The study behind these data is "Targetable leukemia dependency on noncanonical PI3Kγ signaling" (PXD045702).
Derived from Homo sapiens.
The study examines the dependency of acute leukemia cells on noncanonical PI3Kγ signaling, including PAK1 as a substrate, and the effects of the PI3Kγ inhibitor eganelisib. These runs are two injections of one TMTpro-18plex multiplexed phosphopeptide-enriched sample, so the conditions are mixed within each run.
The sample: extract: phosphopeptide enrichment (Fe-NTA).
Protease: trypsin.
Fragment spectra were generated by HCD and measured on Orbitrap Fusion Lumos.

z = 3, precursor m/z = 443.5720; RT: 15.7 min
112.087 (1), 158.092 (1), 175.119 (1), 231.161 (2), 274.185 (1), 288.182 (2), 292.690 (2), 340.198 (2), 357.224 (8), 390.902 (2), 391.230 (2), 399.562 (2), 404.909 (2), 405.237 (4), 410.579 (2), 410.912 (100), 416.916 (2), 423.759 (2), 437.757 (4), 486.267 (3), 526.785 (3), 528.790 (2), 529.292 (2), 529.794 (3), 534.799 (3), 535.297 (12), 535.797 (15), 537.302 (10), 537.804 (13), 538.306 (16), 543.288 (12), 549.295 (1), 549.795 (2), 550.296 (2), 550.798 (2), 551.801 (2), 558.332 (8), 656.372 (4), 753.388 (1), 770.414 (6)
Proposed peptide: (tmtpro)-RNLGELS(ph)R - high, 99%
Modifications: a TMTpro tag on the N-terminus and phosphorylation on S7
Formula: C46[13C]7H95N16[15N]2O19P
Calculated mass: 1327.6934 Da
Mass error: +0.6 ppm
Intensity explained: 57%
Cleavages seen: 4 of 7
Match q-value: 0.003
Protein: Myelin basic protein (MBP, P02686)
Protein positions: 30-37
Organism: Homo sapiens
Measured neutral mass: 1327.694 Da
Order not fixed by the main ion series: L3-E5, L6-S7
Matched peaks:
112.087 1 immonium R-NH3
158.092 1 y1-NH3+
175.119 1 y1+
231.161 2 b1++
274.185 1 unknown
288.182 2 b2++
292.690 2 unknown
340.198 2 unknown
357.224 8 y3-H3PO4+
390.902 2 unknown
391.230 2 unknown
399.562 2 unknown
404.909 2 unknown
405.237 4 unknown
410.579 2 unknown
410.912 100 precursor-H3PO4+++
416.916 2 unknown
423.759 2 unknown
437.757 4 b5++
486.267 3 y4-H3PO4+
526.785 3 unknown
528.790 2 unknown
529.292 2 unknown
529.794 3 unknown
534.799 3 unknown
535.297 12 unknown
535.797 15 unknown
537.302 10 unknown
537.804 13 unknown
538.306 16 unknown
543.288 12 y5-H3PO4+
549.295 1 unknown
549.795 2 unknown
550.296 2 unknown
550.798 2 unknown
551.801 2 unknown
558.332 8 b2-NH3+
656.372 4 y6-H3PO4+
753.388 1 unknown
770.414 6 y7-H3PO4+